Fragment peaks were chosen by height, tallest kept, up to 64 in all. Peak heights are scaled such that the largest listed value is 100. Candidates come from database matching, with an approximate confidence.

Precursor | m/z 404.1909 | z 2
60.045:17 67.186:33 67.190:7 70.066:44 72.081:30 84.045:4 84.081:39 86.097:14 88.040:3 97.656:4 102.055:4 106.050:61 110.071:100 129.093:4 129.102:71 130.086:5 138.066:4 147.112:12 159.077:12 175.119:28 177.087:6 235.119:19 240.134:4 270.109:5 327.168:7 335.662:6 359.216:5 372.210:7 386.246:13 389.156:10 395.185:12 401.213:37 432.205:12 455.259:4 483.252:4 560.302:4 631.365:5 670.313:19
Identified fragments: 175.12 y1 +R, 401.21 y3 +PE, 670.31 y6 +PGD, 335.66 y6(2+), 235.12 b2 +HP, 389.16 b4-H2O, 395.19 prec-H2O(2+), 270.11 internal PGD, 70.07 P immonium, 84.05 E-H2O immonium, 88.04 D immonium, 102.06 E immonium, 110.07 H immonium
Possible identities:
#1 HPGDPER	0.85
Molecular formula: C33H50N12O12
Precursor mass error: +0.2 ppm
Intensity explained: 43%
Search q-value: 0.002
Precursor neutral mass: 806.367 Da
Stretches of unproven order: G3-D4, P5-E6

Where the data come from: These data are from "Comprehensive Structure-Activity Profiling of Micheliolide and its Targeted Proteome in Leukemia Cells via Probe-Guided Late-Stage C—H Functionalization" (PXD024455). Sample source (organism): Homo sapiens. Recorded for this sample: strain: M9-ENL1; material: cell lysate; extract: neutravidin pull-down with biotinylated micheliolide probe. The protein sample was treated with trypsin for digestion. The instrument was Q Exactive Plus, and the fragmentation method was HCD.